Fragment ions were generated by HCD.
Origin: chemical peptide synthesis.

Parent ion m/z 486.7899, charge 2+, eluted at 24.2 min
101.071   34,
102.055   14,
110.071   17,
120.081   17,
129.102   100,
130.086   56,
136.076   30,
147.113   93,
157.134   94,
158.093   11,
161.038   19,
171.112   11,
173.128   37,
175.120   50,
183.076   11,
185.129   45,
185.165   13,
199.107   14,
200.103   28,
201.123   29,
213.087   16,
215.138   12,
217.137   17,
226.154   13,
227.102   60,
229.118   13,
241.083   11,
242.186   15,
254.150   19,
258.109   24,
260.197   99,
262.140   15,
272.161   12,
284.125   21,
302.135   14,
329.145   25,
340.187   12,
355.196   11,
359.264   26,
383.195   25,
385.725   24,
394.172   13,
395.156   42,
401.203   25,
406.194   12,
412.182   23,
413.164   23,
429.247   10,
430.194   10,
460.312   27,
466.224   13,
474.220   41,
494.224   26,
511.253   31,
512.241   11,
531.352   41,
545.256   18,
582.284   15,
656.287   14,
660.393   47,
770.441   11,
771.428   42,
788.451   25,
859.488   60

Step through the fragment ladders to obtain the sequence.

Precursor at m/z 486.7899 and 2+, hence neutral mass 971.565 Da.

y series, read from the C-terminus, starting from water plus a proton (19.018):
y1 147.113: +128.095 = K
y2 260.197: +113.084 = L/I
y3 359.264: +99.067 = V
y4 460.312: +101.048 = T
y5 531.352: +71.040 = A
y6 660.393: +129.041 = E
y7 788.451: +128.058 = Q
y8 859.488: +71.037 = A
Between the last y ion and the whole peptide (MH+): 113.08 = L/I

Match = IAQEATVLK, mass (calc.) = 971.565 Da. Caveat: nothing in these steps tells L from I.

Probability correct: 0.99
What each peak is: 101.071: immonium Q; 102.055: immonium E; 129.102: y1-H2O; 130.086: y1-NH3; 147.113: y1; 157.134: a2; 185.129: b2; 242.186: y2-H2O; 254.150: internal ATV-H2O; 260.197: y2; 272.161: internal ATV; 284.125: internal EAT-H2O; 302.135: internal EAT; 329.145: internal AQE; 359.264: y3; 385.725: y7-H2O++; 401.203: internal EATV; 430.194: internal QEAT; 460.312: y4; 531.352: y5; 660.393: y6; 770.441: y7-H2O; 771.428: y7-NH3; 788.451: y7; 859.488: y8